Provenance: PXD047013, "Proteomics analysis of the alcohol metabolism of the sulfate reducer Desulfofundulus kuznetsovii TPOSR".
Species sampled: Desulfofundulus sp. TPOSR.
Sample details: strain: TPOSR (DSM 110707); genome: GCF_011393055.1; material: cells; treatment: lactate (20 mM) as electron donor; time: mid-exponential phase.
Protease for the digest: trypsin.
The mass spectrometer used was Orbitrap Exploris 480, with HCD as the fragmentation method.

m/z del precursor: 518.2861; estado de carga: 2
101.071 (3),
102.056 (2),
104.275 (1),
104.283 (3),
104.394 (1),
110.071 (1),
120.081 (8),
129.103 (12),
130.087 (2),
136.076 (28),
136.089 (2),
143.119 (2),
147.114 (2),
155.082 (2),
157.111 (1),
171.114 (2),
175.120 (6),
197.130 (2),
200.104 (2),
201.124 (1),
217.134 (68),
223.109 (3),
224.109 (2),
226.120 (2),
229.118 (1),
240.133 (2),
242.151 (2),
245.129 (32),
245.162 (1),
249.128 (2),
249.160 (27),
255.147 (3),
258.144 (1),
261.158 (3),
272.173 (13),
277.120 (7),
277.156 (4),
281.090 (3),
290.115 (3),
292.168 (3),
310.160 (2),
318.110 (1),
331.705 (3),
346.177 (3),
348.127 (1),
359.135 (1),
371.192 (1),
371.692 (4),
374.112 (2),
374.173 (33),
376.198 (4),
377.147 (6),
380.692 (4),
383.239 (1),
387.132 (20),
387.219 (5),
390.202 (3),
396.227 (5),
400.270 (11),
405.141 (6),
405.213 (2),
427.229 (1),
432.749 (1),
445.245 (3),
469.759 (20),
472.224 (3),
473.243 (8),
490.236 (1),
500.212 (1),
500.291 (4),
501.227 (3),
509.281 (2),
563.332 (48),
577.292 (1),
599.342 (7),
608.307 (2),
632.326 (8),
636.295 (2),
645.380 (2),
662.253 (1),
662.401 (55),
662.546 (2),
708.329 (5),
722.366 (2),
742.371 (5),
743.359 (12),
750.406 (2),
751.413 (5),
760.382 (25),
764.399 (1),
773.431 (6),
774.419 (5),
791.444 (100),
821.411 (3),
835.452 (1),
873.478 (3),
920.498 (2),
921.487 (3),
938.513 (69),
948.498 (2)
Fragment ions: {"102.06": "E immonium", "120.08": "F immonium", "136.08": "Y immonium", "157.11": "y1-H2O+", "175.12": "y1+", "201.12": "internal EV-CO", "217.13": "a2+", "229.12": "internal EV", "245.13": "b2+", "255.15": "y2-NH3+", "272.17": "y2+", "277.12": "internal FE", "292.17": "internal YK", "331.71": "y5++", "346.18": "a3+", "374.17": "b3+", "383.24": "y3-NH3+", "387.22": "y6-H2O++", "396.23": "y6++", "400.27": "y3+", "445.25": "a4+", "469.76": "y7++", "473.24": "b4+", "509.28": "precursor-H2O++", "563.33": "y4+", "645.38": "y5-NH3+", "662.40": "y5+", "764.40": "b6+", "773.43": "y6-H2O+", "774.42": "y6-NH3+", "791.44": "y6+", "920.50": "y7-H2O+", "921.49": "y7-NH3+", "938.51": "y7+"}
Rank 1: PFEVYKPR
Confidence: 0.99
Next best: none close
Calculated mass: 1034.5549 Da
Precursor mass error: +2.6 ppm
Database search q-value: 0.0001
Protein: Uncharacterized protein (SAMN02745219_02948, A0A1M6KQQ0)
Residues whose order the peaks leave open: none